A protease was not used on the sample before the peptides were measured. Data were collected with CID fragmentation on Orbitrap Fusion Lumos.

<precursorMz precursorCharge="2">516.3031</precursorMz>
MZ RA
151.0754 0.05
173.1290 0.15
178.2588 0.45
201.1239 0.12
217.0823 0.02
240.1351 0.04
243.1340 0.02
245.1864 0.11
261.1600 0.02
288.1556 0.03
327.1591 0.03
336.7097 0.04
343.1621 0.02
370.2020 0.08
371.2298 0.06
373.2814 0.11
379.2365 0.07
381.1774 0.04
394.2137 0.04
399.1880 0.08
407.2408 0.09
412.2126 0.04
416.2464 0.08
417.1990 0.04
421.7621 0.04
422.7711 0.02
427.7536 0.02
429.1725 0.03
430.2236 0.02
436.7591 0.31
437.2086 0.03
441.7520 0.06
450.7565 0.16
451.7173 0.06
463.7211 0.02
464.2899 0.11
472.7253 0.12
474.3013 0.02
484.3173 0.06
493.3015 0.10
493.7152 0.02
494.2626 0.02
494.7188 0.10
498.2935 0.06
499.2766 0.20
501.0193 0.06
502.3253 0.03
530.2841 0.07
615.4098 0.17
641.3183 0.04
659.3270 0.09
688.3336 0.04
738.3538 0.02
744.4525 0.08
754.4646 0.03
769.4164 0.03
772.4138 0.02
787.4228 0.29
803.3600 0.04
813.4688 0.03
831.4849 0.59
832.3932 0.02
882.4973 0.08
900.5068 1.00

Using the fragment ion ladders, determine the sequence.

Precursor record: m/z 516.3031 | charge 2+ | neutral mass 1030.592 Da.

y-ion series, C-terminus onward, starting at 19.018 (water plus a proton):
y2 245.1864: +226.1686 = tentatively L/I + L/I
y3 373.2814: +128.0950 = K
y4 502.3253: +129.0439 = E
y5 615.4098: +113.0845 = L/I
y6 744.4525: +129.0427 = E
y7 831.4849: +87.0324 = S
MH+ minus the last y ion: 200.11 = a gap (could be L/I + S, or T + V, in either order)

With a proton (1.007) as the starting point, the b ladder from the N-terminus reads:
b2 201.1239: +200.1166 = a gap (could be L/I + S, or T + V, in either order)
b3 288.1556: +87.0317 = S
b4 417.1990: +129.0434 = E
b5 530.2841: +113.0851 = L/I
b6 659.3270: +129.0429 = E
b7 787.4228: +128.0958 = K
b8 900.5068: +113.0840 = L/I
From the end of the b ladder to the whole peptide (MH+, less water): 113.08 = L/I

These steps get as far as (200.1166 Da)SELEKLL, leaving the gaps open. Any L could be I.

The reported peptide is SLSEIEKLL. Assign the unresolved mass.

SL accounts for the 200.1166 gap (calc. 200.116).
The whole peptide comes to 1030.591 Da, against 1030.592 measured.

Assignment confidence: 90%
Could also be: SLSELKELL (confidence 5%)
Identified fragments, assuming the first:
173.1290: a2
201.1239: b2
217.0823: internal SE
243.1340: internal EI
245.1864: y2
288.1556: b3
371.2298: internal IEK
373.2814: y3
394.2137: b7²⁺
399.1880: b4-H2O
407.2408: y7-H2O²⁺
416.2464: y7²⁺
417.1990: b4
441.7520: b8-H2O²⁺
450.7565: b8²⁺
484.3173: y4-H2O
502.3253: y4
530.2841: b5
615.4098: y5
641.3183: b6-H2O
659.3270: b6
744.4525: y6
769.4164: b7-H2O
787.4228: b7
813.4688: y7-H2O
831.4849: y7
882.4973: b8-H2O
900.5068: b8